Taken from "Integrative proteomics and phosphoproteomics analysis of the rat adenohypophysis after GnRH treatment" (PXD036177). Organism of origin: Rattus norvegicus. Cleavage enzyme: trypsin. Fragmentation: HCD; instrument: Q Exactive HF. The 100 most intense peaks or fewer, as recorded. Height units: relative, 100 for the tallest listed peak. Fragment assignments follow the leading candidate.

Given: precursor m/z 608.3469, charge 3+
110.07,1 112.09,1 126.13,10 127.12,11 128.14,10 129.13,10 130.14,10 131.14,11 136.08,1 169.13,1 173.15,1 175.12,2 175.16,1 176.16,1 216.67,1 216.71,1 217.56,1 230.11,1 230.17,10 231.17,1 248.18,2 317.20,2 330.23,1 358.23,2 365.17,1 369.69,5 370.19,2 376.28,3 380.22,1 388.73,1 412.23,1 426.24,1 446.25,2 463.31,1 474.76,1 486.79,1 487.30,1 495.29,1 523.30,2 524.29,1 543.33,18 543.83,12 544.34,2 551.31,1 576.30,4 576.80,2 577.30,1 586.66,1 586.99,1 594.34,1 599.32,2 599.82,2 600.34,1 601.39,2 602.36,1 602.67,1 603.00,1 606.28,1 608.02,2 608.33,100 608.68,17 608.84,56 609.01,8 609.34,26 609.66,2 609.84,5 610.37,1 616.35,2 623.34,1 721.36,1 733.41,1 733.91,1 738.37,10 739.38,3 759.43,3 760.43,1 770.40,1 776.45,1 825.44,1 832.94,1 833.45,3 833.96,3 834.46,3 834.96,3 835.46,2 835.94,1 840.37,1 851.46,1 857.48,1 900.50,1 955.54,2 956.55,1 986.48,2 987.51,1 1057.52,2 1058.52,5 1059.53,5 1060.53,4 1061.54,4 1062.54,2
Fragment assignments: y1 at 175.12, y5 at 523.30, y7 at 776.45, y7++ at 388.73, y9++ at 486.79, y10++ at 543.33, y13++ at 733.41, b1 at 358.23, b2 at 495.29, b3 at 623.34, b4 at 738.37, b4++ at 369.69, b5 at 851.46, b5++ at 426.24, b6++ at 474.76, b7++ at 524.29, y7-NH3 at 759.43, y7-NH3++ at 380.22, y9-NH3 at 955.54, b5-H2O at 833.45, a1 at 330.23, prec-NH3+++ at 602.67, immonium H at 110.07, immonium R-NH3 at 112.09, intact tag at 230.17, reporter at 126.13, reporter at 127.12, reporter at 128.14, reporter at 129.13, reporter at 130.14, reporter at 131.14, intact tag iso1 at 231.17, b4++ iso1 at 370.19, y10++ iso1 at 543.83, y10++ iso2 at 544.34, prec-NH3+++ iso1 at 603.00, y13++ iso1 at 733.91, b4 iso1 at 739.38, y7-NH3 iso1 at 760.43, b5-H2O iso1 at 834.46, b5-H2O iso2 at 835.46, y9-NH3 iso1 at 956.55
Top candidate: [TMT6plex]-QHQDIPVPRPPGPR (near certain, 99%)
Molecular formula: C78[13C]4H132N25[15N]O21
Calculated mass: 1822.0165 Da
Precursor mass error: +1.3 ppm
Bond coverage: 9 of 13
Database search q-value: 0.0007
Measured neutral mass: 1822.019 Da
Residues whose order the peaks leave open: P8-R9, P10-P13